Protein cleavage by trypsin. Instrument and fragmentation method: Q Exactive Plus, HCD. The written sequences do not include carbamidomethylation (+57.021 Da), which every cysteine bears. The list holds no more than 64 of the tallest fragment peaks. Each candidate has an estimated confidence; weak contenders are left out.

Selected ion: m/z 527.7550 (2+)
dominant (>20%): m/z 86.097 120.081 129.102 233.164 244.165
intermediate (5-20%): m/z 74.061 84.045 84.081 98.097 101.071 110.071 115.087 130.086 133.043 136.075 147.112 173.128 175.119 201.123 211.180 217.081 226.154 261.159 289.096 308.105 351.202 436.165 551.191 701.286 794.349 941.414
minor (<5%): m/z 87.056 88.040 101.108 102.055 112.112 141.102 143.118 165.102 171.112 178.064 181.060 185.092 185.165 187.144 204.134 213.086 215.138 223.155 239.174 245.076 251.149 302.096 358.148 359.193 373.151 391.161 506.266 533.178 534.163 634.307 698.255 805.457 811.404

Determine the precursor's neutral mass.
1053.495 Da; that is (m/z − 1.00728) times 2.

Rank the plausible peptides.
* IFCQFDPK 0.99

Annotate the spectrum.
imm Q-NH3 84.045, imm K-NH3 84.081, imm L/I 86.097, imm D 88.040, imm Q 101.071, imm K 101.108, imm F 120.081, y1-H2O 129.102, y1-NH3 130.086, imm C(cam) 133.043, y1 147.112, internal DP-CO 185.092, internal DP 213.086, y2-H2O 226.154, a2 233.164, y2 244.165, b2 261.159, internal CQ 289.096, internal FC 308.105, y3 359.193, internal QFD 391.161, internal FCQ 436.165, internal CQFD 551.191, y6 794.349, y7 941.414